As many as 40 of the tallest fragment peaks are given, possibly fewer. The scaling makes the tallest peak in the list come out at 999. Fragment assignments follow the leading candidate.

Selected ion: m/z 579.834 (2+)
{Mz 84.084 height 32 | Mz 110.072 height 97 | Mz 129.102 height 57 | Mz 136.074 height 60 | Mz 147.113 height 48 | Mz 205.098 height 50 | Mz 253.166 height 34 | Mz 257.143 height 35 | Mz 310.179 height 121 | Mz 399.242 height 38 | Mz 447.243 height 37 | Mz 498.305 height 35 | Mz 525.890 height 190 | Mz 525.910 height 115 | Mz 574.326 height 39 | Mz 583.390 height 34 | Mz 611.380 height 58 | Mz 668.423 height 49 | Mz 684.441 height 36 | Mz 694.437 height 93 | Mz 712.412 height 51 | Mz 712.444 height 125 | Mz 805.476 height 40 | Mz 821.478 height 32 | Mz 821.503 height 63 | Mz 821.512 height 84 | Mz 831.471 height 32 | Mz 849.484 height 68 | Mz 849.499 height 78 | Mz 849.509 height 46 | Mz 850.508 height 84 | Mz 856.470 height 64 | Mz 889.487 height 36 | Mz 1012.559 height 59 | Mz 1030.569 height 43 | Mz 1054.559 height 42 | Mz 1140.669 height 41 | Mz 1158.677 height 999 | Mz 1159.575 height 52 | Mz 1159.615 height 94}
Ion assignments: y1 = 147.113; y2 = 310.179; y3 = 447.243; y7 = 889.487; b3 = 399.242; b4 = 498.305; b5 = 611.380; b6 = 712.444; b7 = 849.499; b8 = 1012.559; y1-H2O = 129.102; b2-NH3 = 253.166; b6-H2O = 694.437; b7-H2O = 831.471; a6 = 684.441; a7 = 821.503; precursor = 1158.677; Imm-H = 110.072; Imm-Y = 136.074; b7 iso1 = 850.508
Top hit: LREVITHYK (confidence 99%)
Modified residues: none; Explained intensity: 65%; Organism: Helicobacter pylori; Order taken from the database: L1-R2

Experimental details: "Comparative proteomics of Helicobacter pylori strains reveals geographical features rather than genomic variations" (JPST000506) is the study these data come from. Protease for the digest: trypsin.